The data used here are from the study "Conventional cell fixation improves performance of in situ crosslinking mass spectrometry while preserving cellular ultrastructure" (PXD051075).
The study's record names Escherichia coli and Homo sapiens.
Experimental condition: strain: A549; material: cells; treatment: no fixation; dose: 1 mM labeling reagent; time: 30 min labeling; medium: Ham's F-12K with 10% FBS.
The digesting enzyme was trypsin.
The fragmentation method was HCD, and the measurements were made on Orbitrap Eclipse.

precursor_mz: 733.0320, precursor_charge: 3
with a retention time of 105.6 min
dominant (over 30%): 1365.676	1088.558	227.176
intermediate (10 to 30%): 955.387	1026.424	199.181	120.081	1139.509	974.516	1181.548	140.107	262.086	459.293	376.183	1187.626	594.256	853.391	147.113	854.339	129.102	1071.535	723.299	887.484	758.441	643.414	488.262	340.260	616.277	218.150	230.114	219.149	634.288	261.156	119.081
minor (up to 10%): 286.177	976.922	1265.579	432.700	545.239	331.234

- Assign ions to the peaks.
  y1 at 147.113 | y2 at 218.150 | y3 at 331.234 | y5 at 459.293 | y6 at 643.414 | y7 at 758.441 | y8 at 887.484 | y9 at 974.516 | y10 at 1088.558 | y11 at 1187.626 | b2 at 262.086 | b6 at 634.288 | y1-H2O at 129.102 | y10-NH3 at 1071.535 | b5-H2O at 545.239 | b6-H2O at 616.277 | imm. F at 120.081

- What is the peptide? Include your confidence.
  TC[+57.0215]TTVAFTQVNSEDK[+56.0262]GALAK
Estimated confidence: fairly high, 90%

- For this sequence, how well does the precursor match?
  Taking 733.0317 as the calculated m/z, the error equals +0.4 ppm.

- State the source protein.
  Large ribosomal subunit protein eL8 (RPL7A, P62424, Homo sapiens), residues 198 to 217.

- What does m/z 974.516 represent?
  Ion: y9. m/z: 974.516. Corresponds to the last 9 residues (SEDKGALAK), charge 1+.